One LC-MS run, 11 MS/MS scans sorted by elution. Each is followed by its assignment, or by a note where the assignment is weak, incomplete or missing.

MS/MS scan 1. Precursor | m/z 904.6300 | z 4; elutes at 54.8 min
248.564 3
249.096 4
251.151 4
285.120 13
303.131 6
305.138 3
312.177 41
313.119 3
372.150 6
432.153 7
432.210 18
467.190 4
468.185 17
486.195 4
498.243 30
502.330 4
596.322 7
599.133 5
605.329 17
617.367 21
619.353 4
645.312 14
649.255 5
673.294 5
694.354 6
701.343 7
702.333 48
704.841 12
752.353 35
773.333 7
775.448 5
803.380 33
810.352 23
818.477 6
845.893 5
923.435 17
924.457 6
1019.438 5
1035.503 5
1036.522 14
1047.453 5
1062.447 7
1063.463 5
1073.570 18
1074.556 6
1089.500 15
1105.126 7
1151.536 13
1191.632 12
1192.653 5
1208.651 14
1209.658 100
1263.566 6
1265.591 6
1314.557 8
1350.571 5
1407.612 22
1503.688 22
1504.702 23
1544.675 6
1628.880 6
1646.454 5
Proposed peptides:
* SSQSNYGQHGSGSSQSSGYGQHGSSSGQTTGFGQ(deam)HR 90%
Peaks accounted for: 285.120 [b3-18]; 303.131 [b3]; 312.177 [y2]; 372.150 [b4-18]; 486.195 [b5-18]; 498.243 [y4]; 645.312 [y5]; 649.255 [b6-18]; 702.333 [y6]; 803.380 [y7]; 1062.447 [y21^2]; 1089.500 [y10]; 1105.126 [y33^3]; 1263.566 [y12]; 1407.612 [y14]; 1544.675 [y15]

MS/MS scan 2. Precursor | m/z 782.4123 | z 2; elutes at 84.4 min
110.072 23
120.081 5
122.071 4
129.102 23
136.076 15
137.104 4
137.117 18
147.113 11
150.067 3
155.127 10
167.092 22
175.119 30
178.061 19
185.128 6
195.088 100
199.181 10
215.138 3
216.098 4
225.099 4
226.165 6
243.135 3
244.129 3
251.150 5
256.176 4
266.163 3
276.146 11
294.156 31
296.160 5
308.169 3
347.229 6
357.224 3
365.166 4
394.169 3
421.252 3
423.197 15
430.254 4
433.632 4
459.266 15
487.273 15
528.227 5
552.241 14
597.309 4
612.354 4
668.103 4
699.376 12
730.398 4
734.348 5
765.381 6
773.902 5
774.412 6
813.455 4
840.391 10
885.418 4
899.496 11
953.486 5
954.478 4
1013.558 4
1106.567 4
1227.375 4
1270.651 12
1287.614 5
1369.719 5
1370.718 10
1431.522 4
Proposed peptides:
* GHVEELSISHQSLK 99%
Peaks accounted for: 110.072 [immonium H]; 129.102 [y1-18]; 147.113 [y1]; 167.092 [a2]; 195.088 [b2]; 215.138 [internal-EL-28]; 216.098 [internal-QS]; 225.099 [internal-SH]; 243.135 [internal-EL]; 266.163 [a3]; 276.146 [b3-18]; 294.156 [b3]; 347.229 [y3]; 423.197 [b4]; 552.241 [b5]; 612.354 [y5]; 699.376 [y6]; 734.348 [b7-18]; 773.902 [parent-17^2]; 899.496 [y8]; 1270.651 [y11]; 1287.614 [b12-17]; 1369.719 [y12]

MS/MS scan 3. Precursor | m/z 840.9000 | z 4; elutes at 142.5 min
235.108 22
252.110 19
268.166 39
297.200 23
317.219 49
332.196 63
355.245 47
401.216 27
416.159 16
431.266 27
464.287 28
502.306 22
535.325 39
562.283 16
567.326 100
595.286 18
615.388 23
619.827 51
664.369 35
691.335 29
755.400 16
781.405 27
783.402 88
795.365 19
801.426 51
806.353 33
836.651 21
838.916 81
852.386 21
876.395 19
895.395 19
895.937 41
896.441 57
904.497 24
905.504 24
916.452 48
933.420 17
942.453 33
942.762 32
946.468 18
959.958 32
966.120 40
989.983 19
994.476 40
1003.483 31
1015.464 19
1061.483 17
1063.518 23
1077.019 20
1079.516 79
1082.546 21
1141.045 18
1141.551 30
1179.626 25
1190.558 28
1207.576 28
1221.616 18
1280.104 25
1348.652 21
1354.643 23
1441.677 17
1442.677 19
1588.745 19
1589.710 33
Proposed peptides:
* VVRPDSELGERPPEDNQSFQYDHEAFLGK at M+1 90%
Peaks accounted for: 235.108 [internal-SF]; 268.166 [y5^2]; 317.219 [y3]; 332.196 [internal-AFL]; 355.245 [b3]; 401.216 [y7^2]; 416.159 [internal-YDH]; 464.287 [y4]; 535.325 [y5]; 567.326 [b5]; 595.286 [y10-18^2]; 619.827 [b11^2]; 664.369 [y6]; 781.405 [b14^2]; 783.402 [b7]; 801.426 [y7]; 838.916 [b15^2]; 895.937 [b16^2]; 896.441 [b16^2 iso1]; 916.452 [y8]; 959.958 [b17^2]; 966.120 [b25^3]; 994.476 [b18-18^2]; 1003.483 [b18^2]; 1061.483 [y18^2]; 1077.019 [b19^2]; 1079.516 [y9]; 1082.546 [b10]; 1141.045 [b20^2]; 1141.551 [b20^2 iso1]; 1190.558 [y10-17]; 1207.576 [y10]; 1221.616 [b11-17]; 1280.104 [b22^2]; 1354.643 [y11]; 1441.677 [y12]; 1442.677 [y12 iso1]

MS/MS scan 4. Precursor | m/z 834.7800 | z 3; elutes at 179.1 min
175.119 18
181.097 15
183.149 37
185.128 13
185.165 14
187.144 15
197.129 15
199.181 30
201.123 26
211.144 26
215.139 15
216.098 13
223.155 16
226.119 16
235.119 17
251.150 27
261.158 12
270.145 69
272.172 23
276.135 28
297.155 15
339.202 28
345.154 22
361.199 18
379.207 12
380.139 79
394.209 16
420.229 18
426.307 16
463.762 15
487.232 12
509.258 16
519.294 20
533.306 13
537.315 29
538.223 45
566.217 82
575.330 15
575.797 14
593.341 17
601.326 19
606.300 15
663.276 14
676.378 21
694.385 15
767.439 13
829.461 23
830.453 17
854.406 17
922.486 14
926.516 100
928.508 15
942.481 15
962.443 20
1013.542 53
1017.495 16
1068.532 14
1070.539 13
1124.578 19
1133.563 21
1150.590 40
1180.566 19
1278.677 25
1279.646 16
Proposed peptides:
* HLQTITLDNNPLQSPPAQIC(cam)IK at M+1 85%
Peaks accounted for: 223.155 [a2]; 251.150 [b2]; 297.155 [internal-PAQ]; 339.202 [internal-PLQ]; 361.199 [b3-18]; 379.207 [b3]; 394.209 [internal-PPAQ]; 420.229 [y3]; 463.762 [y8^2]; 533.306 [y4]; 575.330 [b5-18]; 575.797 [b10^2]; 593.341 [b5]; 676.378 [y12^2]; 694.385 [b6]; 829.461 [y7]; 922.486 [b8]; 926.516 [y8]; 1013.542 [y9]; 1124.578 [y10-17]; 1133.563 [b10-17]; 1150.590 [b10]

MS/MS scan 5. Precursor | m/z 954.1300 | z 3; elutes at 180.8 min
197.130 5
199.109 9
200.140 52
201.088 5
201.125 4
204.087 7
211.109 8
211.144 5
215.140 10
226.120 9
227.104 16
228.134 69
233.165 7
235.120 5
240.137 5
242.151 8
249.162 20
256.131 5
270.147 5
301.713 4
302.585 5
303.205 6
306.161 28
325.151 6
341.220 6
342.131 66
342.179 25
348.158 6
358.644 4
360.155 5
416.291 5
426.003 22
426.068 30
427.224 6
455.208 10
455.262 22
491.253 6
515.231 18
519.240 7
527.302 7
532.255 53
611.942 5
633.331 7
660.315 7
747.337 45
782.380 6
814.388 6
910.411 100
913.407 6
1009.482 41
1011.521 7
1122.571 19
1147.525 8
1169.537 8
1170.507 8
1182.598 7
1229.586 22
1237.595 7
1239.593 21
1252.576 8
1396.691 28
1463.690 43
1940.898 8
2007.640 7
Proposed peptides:
* NLNIINTHAYNQPEDLVYSQPEMR at M+1 90%
Peaks accounted for: 199.109 [internal-PE-28]; 200.140 [a2]; 211.109 [b2-17]; 226.120 [internal-QP]; 227.104 [internal-PE]; 228.134 [b2]; 306.161 [y2]; 325.151 [b3-17]; 341.220 [internal-LNI]; 342.131 [internal-PED]; 342.179 [b3]; 455.262 [b4]; 491.253 [internal-DLVY]; 515.231 [y4-17]; 532.255 [y4]; 660.315 [y5]; 747.337 [y6]; 910.411 [y7]; 1009.482 [y8]; 1122.571 [y9]; 1237.595 [y10]; 1396.691 [b12]; 1463.690 [y12]

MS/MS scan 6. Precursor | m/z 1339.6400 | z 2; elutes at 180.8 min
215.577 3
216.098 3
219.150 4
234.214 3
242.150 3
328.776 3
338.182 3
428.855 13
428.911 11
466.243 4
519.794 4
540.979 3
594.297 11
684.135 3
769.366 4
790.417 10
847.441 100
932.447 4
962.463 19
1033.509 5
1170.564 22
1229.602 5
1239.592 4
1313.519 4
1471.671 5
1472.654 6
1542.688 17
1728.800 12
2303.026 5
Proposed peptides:
* VFGETTNSLSVAWDHADGPVQQYR at M+1 85%
Peaks accounted for: 216.098 [internal-TN]; 219.150 [a2]; 338.182 [y2]; 466.243 [y3]; 594.297 [y4]; 790.417 [y6]; 847.441 [y7]; 932.447 [b9-17]; 962.463 [y8]; 1033.509 [y9]; 1170.564 [y10]; 1471.671 [y12]; 1542.688 [y13]; 1728.800 [y15]

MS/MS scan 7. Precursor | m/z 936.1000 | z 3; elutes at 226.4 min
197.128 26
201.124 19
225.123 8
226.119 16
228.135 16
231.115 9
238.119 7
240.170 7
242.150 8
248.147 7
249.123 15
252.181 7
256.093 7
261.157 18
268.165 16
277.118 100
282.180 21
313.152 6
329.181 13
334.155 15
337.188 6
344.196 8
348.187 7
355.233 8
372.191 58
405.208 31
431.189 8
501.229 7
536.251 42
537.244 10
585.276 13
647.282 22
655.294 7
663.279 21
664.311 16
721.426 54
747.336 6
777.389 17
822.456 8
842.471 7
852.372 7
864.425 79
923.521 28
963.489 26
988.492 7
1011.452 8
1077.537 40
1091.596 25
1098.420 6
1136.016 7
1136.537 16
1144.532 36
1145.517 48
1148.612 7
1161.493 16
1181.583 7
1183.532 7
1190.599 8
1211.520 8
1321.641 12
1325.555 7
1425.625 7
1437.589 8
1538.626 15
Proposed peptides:
* Q(deam)IFEPGLGMEHC(cam)DTLNVSLQMGSNK 65%
* QIFEPGLGMEHC(cam)DTLNVSLQMGSNK at M+1 25%
Deamidation and a 13C precursor both add about 1 Da.
Peaks accounted for (first sequence): 225.123 [b2-18]; 228.135 [internal-GLG]; 261.157 [y2]; 268.165 [internal-PGL]; 329.181 [internal-TLN]; 348.187 [y3]; 372.191 [b3-18]; 405.208 [y4]; 431.189 [internal-FEPG]; 501.229 [b4-18]; 536.251 [y5]; 647.282 [y6-17]; 664.311 [y6]; 777.389 [y7]; 864.425 [y8]; 963.489 [y9]; 1077.537 [y10]; 1136.016 [b20^2]; 1144.532 [y21^2]; 1190.599 [y11]

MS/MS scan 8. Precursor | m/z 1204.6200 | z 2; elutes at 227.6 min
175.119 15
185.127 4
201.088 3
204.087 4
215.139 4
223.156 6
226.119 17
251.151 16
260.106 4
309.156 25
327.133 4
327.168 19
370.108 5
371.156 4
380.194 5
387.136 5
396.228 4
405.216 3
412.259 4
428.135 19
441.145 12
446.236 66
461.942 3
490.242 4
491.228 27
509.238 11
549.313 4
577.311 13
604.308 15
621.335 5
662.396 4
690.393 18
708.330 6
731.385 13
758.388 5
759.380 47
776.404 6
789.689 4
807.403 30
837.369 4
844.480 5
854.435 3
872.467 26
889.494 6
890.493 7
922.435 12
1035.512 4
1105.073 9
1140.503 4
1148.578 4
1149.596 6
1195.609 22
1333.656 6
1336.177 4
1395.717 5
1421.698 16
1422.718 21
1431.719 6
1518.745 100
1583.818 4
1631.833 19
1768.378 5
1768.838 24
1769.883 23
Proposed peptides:
* QAPQTIHLPSGEILDVFDAAER at M+1 90%
Peaks accounted for: 175.119 [y1]; 201.088 [internal-AE]; 215.139 [internal-TI]; 223.156 [internal-IH-28]; 226.119 [internal-PQ]; 251.151 [internal-IH]; 309.156 [internal-PQT-18]; 327.168 [internal-PQT]; 371.156 [internal-PSGE]; 446.236 [y4]; 509.238 [b5-17]; 577.311 [internal-PQTIH]; 621.335 [b6-18]; 690.393 [internal-PQTIHL]; 708.330 [y6]; 758.388 [b7-18]; 759.380 [b7-17]; 776.404 [b7]; 807.403 [y7]; 872.467 [b8-17]; 889.494 [b8]; 890.493 [b8 iso1]; 922.435 [y8]; 1035.512 [y9]; 1148.578 [y10]; 1195.609 [parent-17^2]; 1421.698 [y13]; 1518.745 [y14]; 1583.818 [b15-17]; 1631.833 [y15]

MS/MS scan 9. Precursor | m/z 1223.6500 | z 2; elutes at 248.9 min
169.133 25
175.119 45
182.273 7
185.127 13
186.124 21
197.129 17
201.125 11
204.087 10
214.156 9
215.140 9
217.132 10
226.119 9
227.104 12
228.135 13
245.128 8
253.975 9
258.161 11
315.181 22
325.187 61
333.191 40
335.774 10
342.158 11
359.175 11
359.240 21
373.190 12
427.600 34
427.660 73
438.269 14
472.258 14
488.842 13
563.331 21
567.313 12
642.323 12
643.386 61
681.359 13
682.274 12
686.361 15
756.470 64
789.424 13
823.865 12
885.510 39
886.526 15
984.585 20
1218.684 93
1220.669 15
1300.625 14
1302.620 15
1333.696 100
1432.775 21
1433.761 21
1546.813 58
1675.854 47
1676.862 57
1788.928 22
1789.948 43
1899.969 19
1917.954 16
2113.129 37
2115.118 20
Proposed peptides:
* GKFPVQLENVDSFVELGQVALR at M+1 85%
Peaks accounted for: 169.133 [internal-PV-28]; 175.119 [y1]; 185.127 [internal-AL]; 186.124 [b2]; 197.129 [internal-PV]; 217.132 [internal-FP-28]; 228.135 [internal-VQ]; 245.128 [internal-FP]; 315.181 [b3-18]; 325.187 [internal-PVQ]; 333.191 [b3]; 359.240 [y3]; 438.269 [internal-PVQL]; 567.313 [internal-PVQLE]; 643.386 [y6]; 681.359 [internal-PVQLEN]; 756.470 [y7]; 885.510 [y8]; 984.585 [y9]; 1218.684 [y11]; 1333.696 [y12]; 1432.775 [y13]; 1546.813 [y14]; 1675.854 [y15]; 1676.862 [y15 iso1]; 1788.928 [y16]; 1899.969 [y17-17]; 2113.129 [y19]

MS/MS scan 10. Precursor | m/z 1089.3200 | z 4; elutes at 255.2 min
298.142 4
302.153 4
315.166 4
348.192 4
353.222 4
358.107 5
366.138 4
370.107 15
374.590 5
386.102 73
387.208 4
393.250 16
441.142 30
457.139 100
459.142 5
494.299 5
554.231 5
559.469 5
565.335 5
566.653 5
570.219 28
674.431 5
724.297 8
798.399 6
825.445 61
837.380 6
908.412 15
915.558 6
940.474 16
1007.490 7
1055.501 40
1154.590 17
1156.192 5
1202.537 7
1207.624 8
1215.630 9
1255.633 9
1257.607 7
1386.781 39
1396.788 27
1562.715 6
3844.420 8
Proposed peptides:
* AVLFC(cam)LSEDKKNIILEEGKEILVGDVGQTVDDPYATFVK at M+1 55%
Peaks accounted for: 315.166 [internal-EGK]; 348.192 [internal-TFV]; 393.250 [y3]; 494.299 [y4]; 565.335 [y5]; 825.445 [y7]; 940.474 [y8]; 1055.501 [y9]; 1154.590 [y10]; 1215.630 [b21^2]; 1255.633 [y11]

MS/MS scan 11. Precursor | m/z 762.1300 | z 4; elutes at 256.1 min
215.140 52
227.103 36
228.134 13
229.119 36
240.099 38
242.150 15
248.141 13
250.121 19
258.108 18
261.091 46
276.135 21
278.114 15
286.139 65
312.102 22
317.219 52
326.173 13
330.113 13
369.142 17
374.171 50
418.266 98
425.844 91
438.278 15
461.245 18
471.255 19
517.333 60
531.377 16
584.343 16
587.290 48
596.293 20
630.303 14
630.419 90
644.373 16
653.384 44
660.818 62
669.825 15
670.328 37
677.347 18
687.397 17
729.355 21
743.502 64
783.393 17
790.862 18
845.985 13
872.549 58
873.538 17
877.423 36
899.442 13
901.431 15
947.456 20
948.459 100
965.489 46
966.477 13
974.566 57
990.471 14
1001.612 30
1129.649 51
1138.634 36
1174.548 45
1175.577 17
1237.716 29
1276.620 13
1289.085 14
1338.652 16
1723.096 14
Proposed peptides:
* QFAPIHAEAPEFMEMSVEQEILVTGIK at M+1 85%
Peaks accounted for: 227.103 [internal-PE]; 229.119 [internal-VE]; 240.099 [internal-EQ-18]; 248.141 [a2]; 258.108 [internal-EQ]; 261.091 [internal-ME]; 276.135 [b2]; 317.219 [y3]; 374.171 [internal-PEF]; 418.266 [y4]; 517.333 [y5]; 587.290 [b11-18^2]; 596.293 [b11^2]; 630.419 [y6]; 660.818 [b12-18^2]; 669.825 [b12^2]; 670.328 [b12^2 iso1]; 677.347 [b6-17]; 743.502 [y7]; 790.862 [b14-18^2]; 872.549 [y8]; 877.423 [b8-17]; 948.459 [b9-17]; 965.489 [b9]; 1129.649 [y10]; 1174.548 [b11-17]; 1338.652 [b12]

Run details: The sample originates from Homo sapiens. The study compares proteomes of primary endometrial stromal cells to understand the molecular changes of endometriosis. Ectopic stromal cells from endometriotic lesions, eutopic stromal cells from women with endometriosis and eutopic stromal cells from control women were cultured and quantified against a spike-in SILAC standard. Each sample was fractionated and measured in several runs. Sample conditions: material: eutopic endometrial stromal cells; method: SILAC spike-in standard, Q Exactive LC-MS/MS. Peptides were produced with trypsin as the protease. Precursors were fragmented using HCD.